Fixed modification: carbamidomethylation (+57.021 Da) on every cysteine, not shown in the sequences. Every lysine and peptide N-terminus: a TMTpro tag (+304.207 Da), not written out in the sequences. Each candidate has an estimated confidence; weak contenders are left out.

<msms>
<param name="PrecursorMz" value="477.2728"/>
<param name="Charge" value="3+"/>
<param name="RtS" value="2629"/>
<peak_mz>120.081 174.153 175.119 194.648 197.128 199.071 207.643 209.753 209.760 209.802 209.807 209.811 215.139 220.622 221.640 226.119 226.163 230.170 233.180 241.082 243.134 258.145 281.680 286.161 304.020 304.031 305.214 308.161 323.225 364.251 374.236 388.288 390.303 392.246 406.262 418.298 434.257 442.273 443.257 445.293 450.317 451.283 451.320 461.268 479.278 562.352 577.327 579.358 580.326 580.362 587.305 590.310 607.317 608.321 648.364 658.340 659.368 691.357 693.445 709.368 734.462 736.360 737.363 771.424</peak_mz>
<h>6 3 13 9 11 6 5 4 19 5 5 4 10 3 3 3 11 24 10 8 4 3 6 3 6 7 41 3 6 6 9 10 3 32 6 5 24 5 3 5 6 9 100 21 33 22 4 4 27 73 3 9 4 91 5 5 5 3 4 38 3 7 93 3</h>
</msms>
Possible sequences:
  SSEEIEK	0.50
  SSEELEK	0.50
Mass alone cannot separate the I and L versions.
Neutral mass: 1428.797 Da
Peak annotations, taking the likeliest candidate: 215.14 is int(EI-CO), 226.16 is y1(2+), 243.13 is int(EI), 281.68 is y2-H2O(2+), 305.21 is cleaved tag, 364.25 is a1, 392.25 is b1, 451.28 is a2, 451.32 is y1, 461.27 is b2-H2O, 479.28 is b2, 562.35 is y2-H2O, 580.33 is a3, 580.36 is y2, 590.31 is b3-H2O, 608.32 is b3, 693.45 is y3, 709.37 is a4, 737.36 is b4

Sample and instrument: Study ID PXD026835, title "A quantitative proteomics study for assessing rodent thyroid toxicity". The sample originates from Rattus norvegicus. Conditions of this sample: strain: Wistar (RjHan:WI), male; material: liver; fraction: 2. The peptides result from digestion with trypsin. Acquired on Q Exactive HF with HCD.